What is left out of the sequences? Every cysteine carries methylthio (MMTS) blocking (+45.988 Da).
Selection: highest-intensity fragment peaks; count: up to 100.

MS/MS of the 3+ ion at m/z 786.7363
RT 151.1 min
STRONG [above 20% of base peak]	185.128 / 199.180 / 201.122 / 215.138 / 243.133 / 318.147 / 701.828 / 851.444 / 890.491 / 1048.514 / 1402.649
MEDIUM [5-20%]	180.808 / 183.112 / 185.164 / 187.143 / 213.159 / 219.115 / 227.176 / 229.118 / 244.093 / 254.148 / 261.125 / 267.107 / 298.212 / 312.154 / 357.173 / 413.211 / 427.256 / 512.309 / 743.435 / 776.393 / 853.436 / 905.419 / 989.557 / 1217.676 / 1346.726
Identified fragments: 413.211 [y3]; 776.393 [y6]; 1402.649 [y12]; 701.828 [y12^2]; 185.128 [b2]; 298.212 [b3]; 427.256 [b4]; 254.148 [internal VPG]; 318.147 [internal GIM[+15.9949]]
Candidate peptides:
  LAIELGIM[+15.9949]VPGEDVESYIHEK | highly likely
Mods: oxidation on M8; Calculated monoisotopic mass: 2357.1825 Da; Intensity explained: 37%; Cleavages seen: 6 of 20; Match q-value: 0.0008; Source protein: Long-chain-fatty-acid--CoA ligase 4 (FAA4, P47912); Position in protein: 605-625; Organism: Saccharomyces cerevisiae; Order not shown by the fragments: L1-A2, L5-V9, P10-E15, S16-I18, H19-K21

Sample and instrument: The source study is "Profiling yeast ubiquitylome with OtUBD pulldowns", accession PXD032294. Taxon: Saccharomyces cerevisiae. Sample conditions: material: whole cell lysate, affinity pulldown eluate; medium: YPD; time: mid-exponential phase. The protease here was trypsin. Instrument = Q Exactive.